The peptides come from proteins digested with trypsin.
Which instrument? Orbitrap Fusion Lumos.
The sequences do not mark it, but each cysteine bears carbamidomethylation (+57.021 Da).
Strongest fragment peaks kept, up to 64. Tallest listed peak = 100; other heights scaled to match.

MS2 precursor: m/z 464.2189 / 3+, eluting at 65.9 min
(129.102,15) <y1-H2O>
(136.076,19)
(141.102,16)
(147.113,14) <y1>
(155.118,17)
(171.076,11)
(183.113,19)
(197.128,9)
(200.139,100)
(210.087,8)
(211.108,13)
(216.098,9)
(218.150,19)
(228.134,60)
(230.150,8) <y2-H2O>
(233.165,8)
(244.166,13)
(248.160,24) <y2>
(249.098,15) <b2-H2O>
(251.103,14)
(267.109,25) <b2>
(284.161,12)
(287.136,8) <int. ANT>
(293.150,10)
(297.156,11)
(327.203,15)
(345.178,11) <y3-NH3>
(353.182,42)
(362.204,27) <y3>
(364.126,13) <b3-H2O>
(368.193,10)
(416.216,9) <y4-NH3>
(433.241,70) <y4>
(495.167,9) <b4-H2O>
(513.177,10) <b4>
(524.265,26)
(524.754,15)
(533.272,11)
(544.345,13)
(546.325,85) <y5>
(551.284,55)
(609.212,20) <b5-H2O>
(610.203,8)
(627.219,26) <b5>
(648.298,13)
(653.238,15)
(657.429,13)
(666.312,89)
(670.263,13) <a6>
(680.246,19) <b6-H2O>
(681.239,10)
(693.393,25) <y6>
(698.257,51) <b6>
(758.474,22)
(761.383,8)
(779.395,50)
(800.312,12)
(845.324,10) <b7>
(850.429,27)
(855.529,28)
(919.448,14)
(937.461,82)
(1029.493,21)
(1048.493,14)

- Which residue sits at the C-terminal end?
  The residue is lysine (K).

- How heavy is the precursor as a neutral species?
  Evaluating 3 × (m/z − 1.00728) gives 1389.635 Da.

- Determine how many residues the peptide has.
  Peptide length = 12 residues.

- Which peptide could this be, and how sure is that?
  EHN[Deamidated]MNAFLANTK
Probability correct: 0.98

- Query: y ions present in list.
  y1, y2, y3, y4, y5 and y6.

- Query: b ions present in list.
  b2, b4, b5, b6 and b7.

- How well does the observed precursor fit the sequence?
  Using the theoretical m/z of 464.2188, one obtains an error of +0.1 ppm.